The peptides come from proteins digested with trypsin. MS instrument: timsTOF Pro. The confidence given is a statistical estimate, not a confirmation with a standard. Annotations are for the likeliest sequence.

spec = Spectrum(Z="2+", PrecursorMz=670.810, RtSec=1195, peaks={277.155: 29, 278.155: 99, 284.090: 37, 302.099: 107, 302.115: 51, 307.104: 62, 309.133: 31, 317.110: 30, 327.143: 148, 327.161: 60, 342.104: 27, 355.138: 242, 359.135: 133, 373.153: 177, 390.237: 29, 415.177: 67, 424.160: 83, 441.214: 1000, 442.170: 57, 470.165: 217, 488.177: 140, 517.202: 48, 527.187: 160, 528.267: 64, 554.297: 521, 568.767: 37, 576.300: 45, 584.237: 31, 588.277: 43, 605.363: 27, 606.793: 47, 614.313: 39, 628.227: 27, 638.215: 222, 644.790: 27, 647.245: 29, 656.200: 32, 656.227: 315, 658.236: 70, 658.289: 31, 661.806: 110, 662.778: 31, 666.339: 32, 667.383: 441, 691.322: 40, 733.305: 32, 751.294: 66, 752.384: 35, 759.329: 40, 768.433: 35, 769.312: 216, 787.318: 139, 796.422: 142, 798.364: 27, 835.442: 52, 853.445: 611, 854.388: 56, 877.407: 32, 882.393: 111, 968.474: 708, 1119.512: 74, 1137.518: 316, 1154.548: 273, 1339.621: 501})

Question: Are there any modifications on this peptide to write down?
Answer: No, there is none to report.

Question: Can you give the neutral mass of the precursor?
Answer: The m/z less the proton mass (1.00728), all multiplied by 2, is 1339.605 Da.

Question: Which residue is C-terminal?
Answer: Lysine, i.e. K.

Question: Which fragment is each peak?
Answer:
y3 441.214
y8 968.474
y7 853.445
y4 554.297
y5 667.383
y9-NH3 1137.518
b6-H2O 656.227
y9 1154.548
b3-H2O 355.138
b4-H2O 470.165
b7-H2O 769.312
b3 373.153
b5-H2O 527.187
y6 796.422
b4 488.177
b7 787.318
internal GWD 359.135
b8-H2O 882.393
precursor-H2O++ 661.806
internal DGE 302.099
y2 278.155
internal DGEL 415.177
y7-H2O 835.442
a7 759.329
y9-H2O++ 568.767
internal IY 277.155
internal LIY 390.237

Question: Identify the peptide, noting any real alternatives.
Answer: EGWDGELIYMK
Est. probability: 99%